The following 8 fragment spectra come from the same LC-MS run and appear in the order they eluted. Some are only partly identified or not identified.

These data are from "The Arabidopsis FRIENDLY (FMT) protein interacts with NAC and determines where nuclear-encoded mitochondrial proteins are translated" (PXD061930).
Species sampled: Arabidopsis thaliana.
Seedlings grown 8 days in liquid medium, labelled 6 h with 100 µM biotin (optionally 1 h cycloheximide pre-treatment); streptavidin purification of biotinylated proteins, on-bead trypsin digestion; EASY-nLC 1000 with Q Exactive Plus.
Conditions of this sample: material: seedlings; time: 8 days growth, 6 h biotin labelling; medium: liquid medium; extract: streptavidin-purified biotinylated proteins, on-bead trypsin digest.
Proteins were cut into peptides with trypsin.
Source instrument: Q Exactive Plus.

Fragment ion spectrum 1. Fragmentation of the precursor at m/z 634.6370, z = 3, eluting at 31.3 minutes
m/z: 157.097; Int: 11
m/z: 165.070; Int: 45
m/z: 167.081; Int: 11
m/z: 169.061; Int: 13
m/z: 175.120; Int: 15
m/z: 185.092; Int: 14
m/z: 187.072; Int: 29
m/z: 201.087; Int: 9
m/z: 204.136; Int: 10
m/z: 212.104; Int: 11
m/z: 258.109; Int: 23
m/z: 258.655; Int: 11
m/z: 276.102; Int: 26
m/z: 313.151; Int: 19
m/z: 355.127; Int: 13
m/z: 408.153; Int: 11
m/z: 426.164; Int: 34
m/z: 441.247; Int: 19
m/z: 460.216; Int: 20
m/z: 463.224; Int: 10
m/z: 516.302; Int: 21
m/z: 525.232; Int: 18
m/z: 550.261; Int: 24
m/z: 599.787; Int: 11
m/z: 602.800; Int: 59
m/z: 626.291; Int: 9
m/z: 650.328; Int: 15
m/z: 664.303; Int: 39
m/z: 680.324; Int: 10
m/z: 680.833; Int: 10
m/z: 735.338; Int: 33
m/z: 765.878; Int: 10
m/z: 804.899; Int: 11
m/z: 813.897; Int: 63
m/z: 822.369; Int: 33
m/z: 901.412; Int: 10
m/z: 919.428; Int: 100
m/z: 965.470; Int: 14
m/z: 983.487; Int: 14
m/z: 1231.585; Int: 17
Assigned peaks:
157.097  int PS-CO
167.081  int PS-H2O
169.061  b2-H2O
175.120  y1
185.092  int PS
187.072  b2
201.087  int EA
258.109  int GEA
313.151  int PSQ
355.127  b4-H2O
426.164  b5-H2O
441.247  int KPSQ
460.216  y9^2+
463.224  y4
525.232  b6-H2O
550.261  y5
664.303  y6
680.324  y13^2+
735.338  y7
822.369  y8
901.412  y9-H2O
919.428  y9
965.470  b10-H2O
983.487  b10
1231.585  y12
Candidate sequences:
#1 EGGEAVKPSQPSANSSNSR (confident)
PTMs: none | Precursor error: +0.9 ppm | Cleavages seen: 10 of 18 | Residues the ladder does not order: E1-G2, G3-V6, P8-Q10, S16-S18

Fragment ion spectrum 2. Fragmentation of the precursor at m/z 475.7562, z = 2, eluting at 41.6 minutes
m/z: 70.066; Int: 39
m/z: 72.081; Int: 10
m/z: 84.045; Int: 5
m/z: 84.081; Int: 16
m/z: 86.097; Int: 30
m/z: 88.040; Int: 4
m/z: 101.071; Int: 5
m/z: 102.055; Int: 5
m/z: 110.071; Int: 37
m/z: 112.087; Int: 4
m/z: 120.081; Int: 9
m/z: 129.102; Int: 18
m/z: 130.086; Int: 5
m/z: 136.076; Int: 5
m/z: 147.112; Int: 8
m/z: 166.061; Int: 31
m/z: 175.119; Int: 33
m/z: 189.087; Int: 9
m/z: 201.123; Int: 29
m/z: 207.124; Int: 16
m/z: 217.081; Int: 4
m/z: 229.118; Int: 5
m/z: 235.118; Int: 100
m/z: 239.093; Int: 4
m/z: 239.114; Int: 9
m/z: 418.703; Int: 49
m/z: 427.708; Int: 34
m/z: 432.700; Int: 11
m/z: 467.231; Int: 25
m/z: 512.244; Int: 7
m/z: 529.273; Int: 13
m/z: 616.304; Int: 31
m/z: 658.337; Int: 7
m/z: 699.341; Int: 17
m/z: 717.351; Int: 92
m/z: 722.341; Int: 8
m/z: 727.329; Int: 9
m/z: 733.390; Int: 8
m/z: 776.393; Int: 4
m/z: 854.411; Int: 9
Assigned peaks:
72.081  V immonium
84.045  E-H2O immonium
86.097  L/I immonium
88.040  D immonium
102.055  E immonium
112.087  R-NH3 immonium
136.076  Y immonium
175.119  y1
776.393  b6
Candidate sequences:
#1 RLVEYDR (possible)

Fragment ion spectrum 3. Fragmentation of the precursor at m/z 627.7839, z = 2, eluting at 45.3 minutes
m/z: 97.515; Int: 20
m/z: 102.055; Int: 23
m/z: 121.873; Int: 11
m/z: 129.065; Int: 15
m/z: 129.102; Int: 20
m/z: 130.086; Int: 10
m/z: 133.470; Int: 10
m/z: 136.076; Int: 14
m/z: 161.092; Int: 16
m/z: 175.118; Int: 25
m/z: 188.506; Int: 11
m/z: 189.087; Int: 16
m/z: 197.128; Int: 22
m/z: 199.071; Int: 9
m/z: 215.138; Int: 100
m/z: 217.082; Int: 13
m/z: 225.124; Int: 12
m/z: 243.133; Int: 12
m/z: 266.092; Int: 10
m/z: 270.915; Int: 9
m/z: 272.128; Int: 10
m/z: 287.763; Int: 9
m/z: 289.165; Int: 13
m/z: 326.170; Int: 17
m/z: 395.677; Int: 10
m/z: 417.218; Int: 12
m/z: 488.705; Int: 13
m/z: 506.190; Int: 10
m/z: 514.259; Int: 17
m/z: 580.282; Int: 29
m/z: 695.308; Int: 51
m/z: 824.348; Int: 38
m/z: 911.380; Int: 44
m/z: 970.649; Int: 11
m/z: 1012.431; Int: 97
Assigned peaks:
102.055  a1
136.076  Y immonium
161.092  int TS-CO
175.118  y1
189.087  int TS
199.071  int SE-H2O
215.138  a2
217.082  int SE
225.124  b2-H2O
243.133  b2
326.170  b3-H2O
417.218  y3
580.282  y4
695.308  y5
824.348  y6
911.380  y7
1012.431  y8
Candidate sequences:
#1 EITSEDYQNR (confident)
PTMs: none | Precursor error: +0.7 ppm | Cleavages seen: 7 of 9 | Residues the ladder does not order: E1-I2, Q8-N9

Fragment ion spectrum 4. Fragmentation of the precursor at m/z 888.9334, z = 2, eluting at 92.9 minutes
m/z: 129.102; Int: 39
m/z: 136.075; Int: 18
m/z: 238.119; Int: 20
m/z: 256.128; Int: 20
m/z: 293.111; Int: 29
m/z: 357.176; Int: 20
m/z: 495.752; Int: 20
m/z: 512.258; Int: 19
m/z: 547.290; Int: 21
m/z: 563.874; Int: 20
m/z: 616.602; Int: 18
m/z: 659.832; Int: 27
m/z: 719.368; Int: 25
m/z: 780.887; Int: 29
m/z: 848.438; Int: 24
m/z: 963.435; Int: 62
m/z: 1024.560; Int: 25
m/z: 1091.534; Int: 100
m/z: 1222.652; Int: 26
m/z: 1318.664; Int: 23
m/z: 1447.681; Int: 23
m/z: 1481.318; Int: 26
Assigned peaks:
357.176  int LEN
547.290  y5
659.832  y12^2+
719.368  y7
780.887  y14^2+
963.435  y9
1091.534  y10
1318.664  y12
1447.681  y13
Candidate sequences:
#1 SELENLKDEATTAAER (probable)
PTMs: none | Precursor error: -0.8 ppm | Cleavages seen: 7 of 15 | Residues the ladder does not order: S1-E2, N5-L6, D8-E9, A10-T11, T12-R16

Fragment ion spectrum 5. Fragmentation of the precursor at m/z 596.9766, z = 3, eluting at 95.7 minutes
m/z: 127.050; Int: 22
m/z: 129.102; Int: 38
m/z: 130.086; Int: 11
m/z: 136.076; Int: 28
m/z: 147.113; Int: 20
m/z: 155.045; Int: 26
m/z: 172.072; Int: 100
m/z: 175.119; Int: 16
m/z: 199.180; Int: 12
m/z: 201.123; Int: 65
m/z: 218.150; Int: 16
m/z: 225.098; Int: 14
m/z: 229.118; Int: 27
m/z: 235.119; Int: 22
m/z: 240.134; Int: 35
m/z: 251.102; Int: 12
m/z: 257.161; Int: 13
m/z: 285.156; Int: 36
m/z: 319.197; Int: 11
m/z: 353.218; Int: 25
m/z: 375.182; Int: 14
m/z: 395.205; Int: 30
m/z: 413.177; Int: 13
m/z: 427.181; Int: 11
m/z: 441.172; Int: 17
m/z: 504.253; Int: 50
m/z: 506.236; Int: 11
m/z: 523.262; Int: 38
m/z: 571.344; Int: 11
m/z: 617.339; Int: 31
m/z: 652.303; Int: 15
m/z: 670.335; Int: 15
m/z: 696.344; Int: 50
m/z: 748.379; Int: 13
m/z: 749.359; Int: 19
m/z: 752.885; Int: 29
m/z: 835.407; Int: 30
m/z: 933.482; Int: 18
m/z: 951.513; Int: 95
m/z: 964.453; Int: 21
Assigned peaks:
129.102  y1-H2O
130.086  y1-NH3
147.113  y1
155.045  b2-NH3
172.072  b2
201.123  y2-NH3
218.150  y2
225.098  int SH
235.119  int HP
257.161  a3
285.156  b3
319.197  y3
441.172  int SESH
696.344  y13^2+
752.885  y14^2+
951.513  y9
Candidate sequences:
#1 GNLLSESHPTFSSLTAK (probable)
PTMs: none | Precursor error: +1.4 ppm | Cleavages seen: 7 of 16 | Residues the ladder does not order: G1-N2, S5-H8, P9-L14
Probably mixed in: KLVTEADGYQPHLIAPEQGYR, charge 4, m/z 597.06; its peaks: y1 175.119, y3 395.205, y4 523.262, b5 571.344, y5 652.303, y6 749.359, y8 933.482

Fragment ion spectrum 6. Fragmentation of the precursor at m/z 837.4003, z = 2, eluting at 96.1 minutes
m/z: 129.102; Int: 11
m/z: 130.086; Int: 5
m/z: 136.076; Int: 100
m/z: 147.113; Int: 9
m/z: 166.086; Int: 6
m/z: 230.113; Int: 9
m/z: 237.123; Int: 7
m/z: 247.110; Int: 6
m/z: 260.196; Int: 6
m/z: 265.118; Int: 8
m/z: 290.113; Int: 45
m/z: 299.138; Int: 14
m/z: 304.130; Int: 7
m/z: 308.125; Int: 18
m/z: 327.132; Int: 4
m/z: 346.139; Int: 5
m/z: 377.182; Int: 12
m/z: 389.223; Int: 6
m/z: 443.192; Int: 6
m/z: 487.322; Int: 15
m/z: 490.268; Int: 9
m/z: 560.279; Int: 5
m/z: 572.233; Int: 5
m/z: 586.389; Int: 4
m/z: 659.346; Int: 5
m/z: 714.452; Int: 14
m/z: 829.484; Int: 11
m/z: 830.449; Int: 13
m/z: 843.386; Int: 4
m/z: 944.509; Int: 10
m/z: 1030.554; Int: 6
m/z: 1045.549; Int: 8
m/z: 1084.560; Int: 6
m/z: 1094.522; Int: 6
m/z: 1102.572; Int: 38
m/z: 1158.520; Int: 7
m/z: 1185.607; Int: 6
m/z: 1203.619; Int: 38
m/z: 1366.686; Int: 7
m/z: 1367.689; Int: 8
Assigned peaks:
129.102  y1-H2O
130.086  y1-NH3
136.076  Y immonium
147.113  y1
237.123  int YT-CO
260.196  y2
265.118  int YT
290.113  b3-H2O
299.138  int YY-CO
308.125  b3
327.132  int YY
487.322  y4
572.233  b5
586.389  y5
714.452  y7
829.484  y8
944.509  y9
1045.549  y10
1084.560  y11-H2O
1102.572  y11
1185.607  y12-H2O
1203.619  y12
1366.686  y13
1367.689  y13 13C
Candidate sequences:
#1 GSYYTGTDDGAVNLIK (probable)
PTMs: none | Precursor error: -5.0 ppm | Cleavages seen: 11 of 15 | Residues the ladder does not order: G1-Y3, G10-A11, N13-L14

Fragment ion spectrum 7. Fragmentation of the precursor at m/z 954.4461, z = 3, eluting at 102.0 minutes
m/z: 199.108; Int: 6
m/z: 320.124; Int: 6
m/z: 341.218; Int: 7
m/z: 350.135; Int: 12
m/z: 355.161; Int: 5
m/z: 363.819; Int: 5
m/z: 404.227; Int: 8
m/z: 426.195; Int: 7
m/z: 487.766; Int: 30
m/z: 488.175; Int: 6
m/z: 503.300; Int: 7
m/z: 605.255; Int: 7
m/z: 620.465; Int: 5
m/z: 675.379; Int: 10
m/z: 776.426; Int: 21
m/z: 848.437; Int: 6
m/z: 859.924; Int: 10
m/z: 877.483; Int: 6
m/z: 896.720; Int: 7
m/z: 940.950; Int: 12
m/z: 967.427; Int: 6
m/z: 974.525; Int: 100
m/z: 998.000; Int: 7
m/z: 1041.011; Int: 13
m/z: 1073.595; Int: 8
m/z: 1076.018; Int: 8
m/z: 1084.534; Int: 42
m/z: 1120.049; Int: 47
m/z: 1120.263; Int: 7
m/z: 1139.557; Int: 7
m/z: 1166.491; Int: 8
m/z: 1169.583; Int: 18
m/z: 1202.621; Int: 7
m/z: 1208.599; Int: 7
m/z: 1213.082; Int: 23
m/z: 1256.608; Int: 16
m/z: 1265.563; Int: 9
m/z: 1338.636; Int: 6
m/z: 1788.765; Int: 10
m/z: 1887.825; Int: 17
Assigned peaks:
199.108  int PT
350.135  b3
404.227  y4
487.766  y10^2+
503.300  y5
605.255  b6-H2O
675.379  y7
776.426  y8
877.483  y9
940.950  y17^2+
974.525  y10
1041.011  y19^2+
1073.595  y11
1076.018  y20-NH3^2+
1084.534  y20^2+
1120.049  y21^2+
1169.583  y22^2+
1202.621  y12
1213.082  y23^2+
1256.608  y24^2+
1788.765  b16
1887.825  b17
Candidate sequences:
#1 GEYSSVASSIYERDDEVPTTTAVAASR (probable)
PTMs: none | Precursor error: -6.9 ppm | Cleavages seen: 15 of 26 | Residues the ladder does not order: G1-Y3, S9-I10, Y11-D15, T21-A22, A24-R27

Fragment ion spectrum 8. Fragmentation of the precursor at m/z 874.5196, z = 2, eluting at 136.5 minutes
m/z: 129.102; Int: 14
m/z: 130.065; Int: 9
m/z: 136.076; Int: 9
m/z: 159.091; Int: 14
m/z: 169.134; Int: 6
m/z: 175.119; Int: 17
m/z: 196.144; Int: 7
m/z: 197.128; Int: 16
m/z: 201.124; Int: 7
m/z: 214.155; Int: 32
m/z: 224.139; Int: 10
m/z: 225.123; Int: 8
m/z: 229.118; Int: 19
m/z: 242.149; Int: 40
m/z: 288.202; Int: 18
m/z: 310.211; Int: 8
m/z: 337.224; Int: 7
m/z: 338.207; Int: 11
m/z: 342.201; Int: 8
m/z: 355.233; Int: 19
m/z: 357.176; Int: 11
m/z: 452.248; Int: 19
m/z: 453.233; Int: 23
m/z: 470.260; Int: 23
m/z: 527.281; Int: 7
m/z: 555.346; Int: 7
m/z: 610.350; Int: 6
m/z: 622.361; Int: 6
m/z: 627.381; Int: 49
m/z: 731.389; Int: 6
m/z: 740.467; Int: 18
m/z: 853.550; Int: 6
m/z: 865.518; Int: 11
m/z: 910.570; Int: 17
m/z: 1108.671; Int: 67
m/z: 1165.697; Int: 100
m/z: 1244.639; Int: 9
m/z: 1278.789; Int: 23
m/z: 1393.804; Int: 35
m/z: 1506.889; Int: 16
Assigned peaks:
175.119  y1
201.124  int ID-CO
214.155  a2
224.139  b2-H2O
225.123  b2-NH3
229.118  int ID
242.149  b2
288.202  y2
337.224  b3-H2O
338.207  b3-NH3
342.201  int LID
355.233  b3
452.248  b4-H2O
453.233  b4-NH3
470.260  b4
610.350  y5-NH3
622.361  b6-H2O
627.381  y5
740.467  y6
853.550  y7
865.518  prec-H2O^2+
910.570  y8
1108.671  y10
1165.697  y11
1393.804  y13
1506.889  y14
Candidate sequences:
#1 QLIDLGPTGLLPLEIR (confident)
PTMs: none | Precursor error: +0.2 ppm | Cleavages seen: 11 of 15 | Residues the ladder does not order: Q1-L2, P7-T8, P12-E14